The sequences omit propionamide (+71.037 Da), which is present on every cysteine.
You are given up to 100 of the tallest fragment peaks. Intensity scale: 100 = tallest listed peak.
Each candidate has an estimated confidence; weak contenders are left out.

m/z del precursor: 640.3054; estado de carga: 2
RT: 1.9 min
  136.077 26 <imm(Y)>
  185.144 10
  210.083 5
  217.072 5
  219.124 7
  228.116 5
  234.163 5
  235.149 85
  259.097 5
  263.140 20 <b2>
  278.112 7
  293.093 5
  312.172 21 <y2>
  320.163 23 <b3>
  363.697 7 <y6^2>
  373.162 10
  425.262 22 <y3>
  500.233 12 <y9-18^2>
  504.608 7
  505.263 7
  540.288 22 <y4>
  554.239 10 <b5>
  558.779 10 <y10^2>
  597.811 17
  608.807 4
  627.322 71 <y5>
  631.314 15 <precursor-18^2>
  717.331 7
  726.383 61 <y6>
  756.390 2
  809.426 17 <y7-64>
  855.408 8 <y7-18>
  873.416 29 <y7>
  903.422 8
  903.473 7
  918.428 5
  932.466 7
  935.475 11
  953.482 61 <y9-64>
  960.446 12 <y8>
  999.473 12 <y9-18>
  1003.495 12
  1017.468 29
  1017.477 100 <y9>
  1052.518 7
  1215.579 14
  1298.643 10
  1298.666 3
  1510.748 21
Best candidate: YVGSM(ox)VSDIHR
P(correct): 99%
Runners-up: none
Theoretical neutral mass: 1278.6027 Da | Share of listed intensity explained: 63% | Bonds covered: 9 of 10 | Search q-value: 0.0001 | Observed mass: 1278.596 Da | Residues the ladder does not order: H10-R11

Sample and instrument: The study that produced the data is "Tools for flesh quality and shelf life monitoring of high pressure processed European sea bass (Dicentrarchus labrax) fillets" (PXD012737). Organism(s): Dicentrarchus labrax. Sample details: run type: pooled QC. Digestion: trypsin. The spectra were recorded on TripleTOF 5600.